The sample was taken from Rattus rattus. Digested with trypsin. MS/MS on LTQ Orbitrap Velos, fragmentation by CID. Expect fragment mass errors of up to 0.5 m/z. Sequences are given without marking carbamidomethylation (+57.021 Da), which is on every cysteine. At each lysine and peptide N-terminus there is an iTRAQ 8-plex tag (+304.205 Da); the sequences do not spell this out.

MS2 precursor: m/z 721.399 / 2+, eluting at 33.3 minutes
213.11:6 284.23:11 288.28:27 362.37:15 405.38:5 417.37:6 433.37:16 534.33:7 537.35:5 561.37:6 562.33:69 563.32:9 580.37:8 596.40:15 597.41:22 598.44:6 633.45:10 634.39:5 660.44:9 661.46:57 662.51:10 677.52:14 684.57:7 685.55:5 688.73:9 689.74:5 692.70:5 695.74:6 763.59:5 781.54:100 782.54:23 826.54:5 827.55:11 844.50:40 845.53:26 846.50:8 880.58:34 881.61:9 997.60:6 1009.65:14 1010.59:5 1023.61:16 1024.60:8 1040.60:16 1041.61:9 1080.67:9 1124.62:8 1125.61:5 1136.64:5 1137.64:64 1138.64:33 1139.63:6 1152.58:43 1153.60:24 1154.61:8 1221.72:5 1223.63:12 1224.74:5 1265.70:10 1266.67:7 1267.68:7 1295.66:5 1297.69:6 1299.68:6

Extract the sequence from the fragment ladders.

The neutral mass of the precursor (m/z 721.399, 2+) is 1440.783 Da.

Reading from the C-terminal end, the y series starts at water plus a proton (19.018):
y(n) 597.41: +578.39 = unidentified residues
y(n) 684.57: +87.16 = S
y(n) 781.54: +96.97 = P
y(n) 880.58: +99.04 = V
y(n) 1009.65: +129.07 = E
y(n) 1080.67: +71.02 = A
The whole peptide (MH+) lies 361.12 above the last y ion, matching G with the terminal +304.21

b ladder as read from the N-terminus, with a proton (1.007) as the base:
b1 362.37: +361.36 = G with the terminal +304.21
b2 433.37: +71.00 = A
b3 562.33: +128.96 = E
b4 661.46: +99.13 = V
b(n) 1267.68: +606.22 = unidentified residues
MH+ - H2O - last b ion: 156.10 = R

Across the two ladders, b 1267.68 to the complement of y 597.41: 422.29 = unidentified residues

Sequence with mass gaps: GAEVPS[gap 422.29]R.

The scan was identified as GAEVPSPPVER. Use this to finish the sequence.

- PPVE: calculated 422.217, observed 422.29
The peptide's calculated mass is 1440.788 Da.

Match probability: 99%
Peak identities:
* 781.54 = y7
* 562.33 = b3
* 661.46 = b4
* 880.58 = y8
* 782.54 = y7+i
* 597.41 = y5
* 433.37 = b2
* 362.37 = b1
* 1009.65 = y9
* 827.55 = b6-H2O
* 662.51 = b4+i
* 633.45 = a4
* 881.61 = y8+i
* 563.32 = b3+i
* 1080.67 = y10
* 580.37 = y5-NH3
* 684.57 = y6
* 534.33 = a3
* 1267.68 = b10
* 598.44 = y5+i
* 405.38 = a2
* 763.59 = y7-H2O
* 1010.59 = y9+i